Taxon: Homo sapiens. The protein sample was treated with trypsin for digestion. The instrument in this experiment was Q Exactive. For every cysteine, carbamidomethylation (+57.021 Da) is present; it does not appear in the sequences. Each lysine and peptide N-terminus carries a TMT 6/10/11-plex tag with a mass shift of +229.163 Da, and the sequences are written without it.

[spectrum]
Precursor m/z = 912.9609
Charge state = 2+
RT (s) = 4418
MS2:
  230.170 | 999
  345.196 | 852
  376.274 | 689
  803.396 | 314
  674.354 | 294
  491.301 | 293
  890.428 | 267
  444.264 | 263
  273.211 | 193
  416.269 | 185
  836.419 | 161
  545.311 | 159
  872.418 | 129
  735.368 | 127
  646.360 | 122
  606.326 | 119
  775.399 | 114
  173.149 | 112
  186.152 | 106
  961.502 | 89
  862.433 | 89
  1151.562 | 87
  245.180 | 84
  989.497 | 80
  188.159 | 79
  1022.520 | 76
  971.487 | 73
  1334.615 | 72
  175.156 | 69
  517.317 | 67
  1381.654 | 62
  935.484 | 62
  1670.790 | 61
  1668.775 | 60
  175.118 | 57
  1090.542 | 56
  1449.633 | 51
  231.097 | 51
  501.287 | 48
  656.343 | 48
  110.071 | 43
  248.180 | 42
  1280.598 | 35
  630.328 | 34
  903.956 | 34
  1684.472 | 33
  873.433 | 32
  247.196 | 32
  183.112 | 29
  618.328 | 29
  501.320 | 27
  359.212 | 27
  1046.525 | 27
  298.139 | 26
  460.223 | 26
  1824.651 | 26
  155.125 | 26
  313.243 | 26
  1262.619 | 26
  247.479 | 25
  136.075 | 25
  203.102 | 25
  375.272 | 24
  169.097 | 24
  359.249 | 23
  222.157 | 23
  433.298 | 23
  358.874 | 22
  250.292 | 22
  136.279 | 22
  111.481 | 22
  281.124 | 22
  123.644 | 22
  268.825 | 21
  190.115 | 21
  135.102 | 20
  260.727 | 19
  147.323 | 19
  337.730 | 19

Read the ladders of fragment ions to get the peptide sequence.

With a charge of 2+, the precursor at m/z 912.9609 amounts to 1823.907 Da as a neutral molecule.

From the C-terminus, the y series, with water plus one proton (19.018) as its origin:
y1 376.274: +357.256 = K(+229.16)
y2 491.301: +115.027 = D
y3 606.326: +115.025 = D
y4 735.368: +129.042 = E
y5 836.419: +101.051 = T
y6 935.484: +99.065 = V
y7 1022.520: +87.036 = S
y8 1151.562: +129.042 = E
y9 1280.598: +129.036 = E
y10 1381.654: +101.056 = T
Step from the last y ion to MH+: 443.26 = a gap that fits D + V, after taking off the terminal +229.16 (order open)

Here is the b series, read from the N-terminus and starting from a proton (1.007):
b1 345.196: +344.189 = D with the terminal +229.16
b2 444.264: +99.068 = V
b3 545.311: +101.047 = T
b4 674.354: +129.043 = E
b5 803.396: +129.042 = E
b6 890.428: +87.032 = S
b7 989.497: +99.069 = V
b8 1090.542: +101.045 = T
b10 1334.615: +244.073 = a gap that fits D + E, or M(+15.99) + P (order open)
b11 1449.633: +115.018 = D
Step from the last b ion to MH+ less water: 357.27 = K(+229.16)

The matching peptide is DVTEESVTEDDK; 1823.904 Da is its calculated mass.

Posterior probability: 99%
Fragment assignments: y_1 376.274, y_2 491.301, y_3 606.326, y_4 735.368, y_5 836.419, y_6 935.484, y_7 1022.520, y_8 1151.562, y_9 1280.598, y_10 1381.654, b_1 345.196, b_2 444.264, b_3 545.311, b_4 674.354, b_5 803.396, b_6 890.428, b_7 989.497, b_8 1090.542, b_10 1334.615, b_11 1449.633, y_1-NH3 359.249, b_4-H2O 656.343, b_6-H2O 872.418, b_7-H2O 971.487, a_2 416.269, a_3 517.317, a_4 646.360, a_5 775.399, a_6 862.433, a_7 961.502, parent-H2O 2+ 903.956, int TE-CO 203.102, int TE 231.097, tag ion 230.170